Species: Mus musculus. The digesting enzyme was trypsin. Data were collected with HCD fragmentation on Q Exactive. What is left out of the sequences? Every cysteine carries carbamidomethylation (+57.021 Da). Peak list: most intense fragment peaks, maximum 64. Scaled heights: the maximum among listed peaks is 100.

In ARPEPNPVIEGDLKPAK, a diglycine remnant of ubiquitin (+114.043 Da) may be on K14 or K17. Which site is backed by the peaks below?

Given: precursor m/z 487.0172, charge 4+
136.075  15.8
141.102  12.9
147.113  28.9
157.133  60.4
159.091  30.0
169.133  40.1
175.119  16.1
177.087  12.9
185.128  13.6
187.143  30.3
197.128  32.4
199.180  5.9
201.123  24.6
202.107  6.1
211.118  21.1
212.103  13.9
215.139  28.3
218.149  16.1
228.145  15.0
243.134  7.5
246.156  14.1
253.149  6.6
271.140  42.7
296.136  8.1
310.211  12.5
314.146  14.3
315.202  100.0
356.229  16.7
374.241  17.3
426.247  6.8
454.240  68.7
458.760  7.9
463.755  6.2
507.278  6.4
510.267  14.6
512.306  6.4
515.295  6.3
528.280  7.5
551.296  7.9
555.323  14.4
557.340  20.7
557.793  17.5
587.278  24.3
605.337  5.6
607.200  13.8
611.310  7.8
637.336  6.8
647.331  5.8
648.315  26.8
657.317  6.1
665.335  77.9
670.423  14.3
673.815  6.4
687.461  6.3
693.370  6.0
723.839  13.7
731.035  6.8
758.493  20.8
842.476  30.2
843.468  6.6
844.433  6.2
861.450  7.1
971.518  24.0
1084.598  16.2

The evidence from y1 at 147.113, y2 at 218.149 and y3 at 315.202 fits K14 and not K17. Modification site K14, peptide ARPEPNPVIEGDLK(+114.04)PAK.

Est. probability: 0.99
Fragment ions:
y3: 315.202
b6: 665.335
b4: 454.240
internal-PV-CO: 169.133
internal-PV: 197.128
y7: 842.476
y1: 147.113
internal-IE-CO: 215.139
b6-NH3: 648.315
y2-NH3: 201.123
y8: 971.518
b2-NH3: 211.118
y4: 557.340
internal-LK(+114.04): 356.229
y9: 1084.598
y2: 218.149
b2: 228.145
y5: 670.423
internal-PN: 212.103
internal-PVI: 310.211
b5: 551.296
internal-GDLK(+114.04): 528.280
internal-IE: 243.134
b8: 861.450
a4: 426.247
a6: 637.336
b8-NH3: 844.433
b6-H2O: 647.331